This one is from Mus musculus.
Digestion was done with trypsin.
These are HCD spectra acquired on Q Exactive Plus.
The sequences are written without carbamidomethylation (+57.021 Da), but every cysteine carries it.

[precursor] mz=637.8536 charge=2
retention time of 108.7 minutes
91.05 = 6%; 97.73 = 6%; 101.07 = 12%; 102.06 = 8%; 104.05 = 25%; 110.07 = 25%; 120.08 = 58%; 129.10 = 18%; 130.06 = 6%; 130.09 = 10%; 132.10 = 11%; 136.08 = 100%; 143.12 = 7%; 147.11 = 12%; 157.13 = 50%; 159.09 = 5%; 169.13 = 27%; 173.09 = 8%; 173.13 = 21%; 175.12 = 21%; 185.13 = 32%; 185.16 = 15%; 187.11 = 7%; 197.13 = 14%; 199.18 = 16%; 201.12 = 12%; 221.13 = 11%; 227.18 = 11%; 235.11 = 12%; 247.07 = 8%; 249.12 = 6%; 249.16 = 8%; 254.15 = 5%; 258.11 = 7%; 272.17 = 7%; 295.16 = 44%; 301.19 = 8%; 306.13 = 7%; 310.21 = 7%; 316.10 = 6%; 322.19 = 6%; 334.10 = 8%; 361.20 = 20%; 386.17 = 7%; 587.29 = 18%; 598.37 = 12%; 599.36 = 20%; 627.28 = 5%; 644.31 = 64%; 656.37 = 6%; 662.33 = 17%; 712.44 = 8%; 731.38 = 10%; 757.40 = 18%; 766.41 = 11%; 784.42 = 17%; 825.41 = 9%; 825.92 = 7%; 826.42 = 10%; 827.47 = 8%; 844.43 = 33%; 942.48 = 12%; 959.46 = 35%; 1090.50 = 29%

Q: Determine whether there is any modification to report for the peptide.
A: No.

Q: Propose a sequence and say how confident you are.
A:
1) LLTAQEQPVYI (confident, 99%)

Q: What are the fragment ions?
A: 101.07 = immonium Q, 102.06 = immonium E, 132.10 = y(1), 136.08 = immonium Y, 199.18 = a(2), 227.18 = b(2), 295.16 = y(2), 310.21 = b(3)-H2O, 386.17 = int(QEQ), 766.41 = b(7)-H2O, 784.42 = b(7)
Probable co-eluting peptide: ALMDSLGPEWR, 2+, precursor 637.81. Ions: 175.12 = y(1), 185.13 = b(2), 361.20 = y(2), 587.29 = y(4), 644.31 = y(5), 757.40 = y(6), 844.43 = y(7), 959.46 = y(8), 1090.50 = y(9)